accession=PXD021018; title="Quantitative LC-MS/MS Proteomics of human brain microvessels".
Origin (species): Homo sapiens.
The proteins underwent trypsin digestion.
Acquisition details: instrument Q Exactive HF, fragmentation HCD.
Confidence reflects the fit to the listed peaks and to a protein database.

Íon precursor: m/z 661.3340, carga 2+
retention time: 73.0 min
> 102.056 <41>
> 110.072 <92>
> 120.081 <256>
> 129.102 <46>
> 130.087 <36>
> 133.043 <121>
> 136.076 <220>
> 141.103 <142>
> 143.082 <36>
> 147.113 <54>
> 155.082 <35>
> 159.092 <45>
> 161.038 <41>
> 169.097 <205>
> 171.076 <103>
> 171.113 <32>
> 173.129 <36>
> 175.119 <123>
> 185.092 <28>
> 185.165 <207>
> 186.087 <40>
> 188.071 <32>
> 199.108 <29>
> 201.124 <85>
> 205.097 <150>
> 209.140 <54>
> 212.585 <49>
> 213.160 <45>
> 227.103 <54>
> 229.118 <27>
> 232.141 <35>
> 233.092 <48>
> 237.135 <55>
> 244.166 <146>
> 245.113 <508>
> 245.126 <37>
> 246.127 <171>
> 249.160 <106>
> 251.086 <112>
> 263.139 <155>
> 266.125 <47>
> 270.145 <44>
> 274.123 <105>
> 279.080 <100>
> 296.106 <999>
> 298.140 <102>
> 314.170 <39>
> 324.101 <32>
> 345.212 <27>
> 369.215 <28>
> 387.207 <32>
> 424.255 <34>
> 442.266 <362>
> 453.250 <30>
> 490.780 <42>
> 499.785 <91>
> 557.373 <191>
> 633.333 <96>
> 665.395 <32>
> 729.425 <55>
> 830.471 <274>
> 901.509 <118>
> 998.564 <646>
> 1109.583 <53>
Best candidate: C(cam)YPATGDLLVGR [0.99]
PTMs: carbamidomethylation on C1; Formula: C57H92N16O18S; Theoretical neutral mass: 1320.6496 Da; Explained intensity: 40%; Protein: Laminin subunit beta-2 (LAMB2, P55268); Protein's organism: Homo sapiens
Annotation:
  133.04 a1
  136.08 immonium Y
  175.12 y1
  232.14 y2
  270.15 internal PAT
  296.11 a2
  324.10 b2
  490.78 y10-H2O²⁺
  499.79 y10²⁺
  557.37 y5
  729.43 y7
  830.47 y8
  901.51 y9
  998.56 y10